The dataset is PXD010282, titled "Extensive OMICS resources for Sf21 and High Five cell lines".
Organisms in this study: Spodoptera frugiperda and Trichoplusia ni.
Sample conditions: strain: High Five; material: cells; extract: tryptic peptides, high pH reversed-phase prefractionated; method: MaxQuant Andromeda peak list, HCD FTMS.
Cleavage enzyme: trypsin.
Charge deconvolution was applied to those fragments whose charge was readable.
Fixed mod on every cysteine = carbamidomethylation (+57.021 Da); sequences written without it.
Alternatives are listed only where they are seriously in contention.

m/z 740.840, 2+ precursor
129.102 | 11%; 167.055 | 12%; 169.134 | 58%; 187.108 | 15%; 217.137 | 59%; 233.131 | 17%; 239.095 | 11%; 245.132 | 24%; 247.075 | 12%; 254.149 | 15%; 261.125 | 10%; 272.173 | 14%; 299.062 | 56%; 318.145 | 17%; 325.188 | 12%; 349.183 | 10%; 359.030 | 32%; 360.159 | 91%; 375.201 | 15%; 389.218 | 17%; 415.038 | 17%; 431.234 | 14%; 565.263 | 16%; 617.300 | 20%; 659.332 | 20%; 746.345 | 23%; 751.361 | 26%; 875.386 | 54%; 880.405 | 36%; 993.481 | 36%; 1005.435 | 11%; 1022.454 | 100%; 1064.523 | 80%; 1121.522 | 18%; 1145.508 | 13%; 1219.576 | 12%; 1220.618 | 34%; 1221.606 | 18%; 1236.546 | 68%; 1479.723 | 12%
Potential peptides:
1) LMDVFEENQNNK | 0.99
Chemical formula: C62H97N17O23S
Explained intensity: 44%
Cleavages seen: 7 of 11
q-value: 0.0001
Precursor neutral mass: 1479.665 Da
Ion assignments: 375.20: y3 +NNK, 617.30: y5 +NQ, 746.35: y6 +E, 875.39: y7 +E, 1022.45: y8 +F, 1121.52: y9 +V, 1236.55: y10 +D, 245.13: b2 +LM, 360.16: b3 +D, 129.10: y1-H2O, 1005.44: y8-NH3, 217.14: a2, 247.08: internal-MD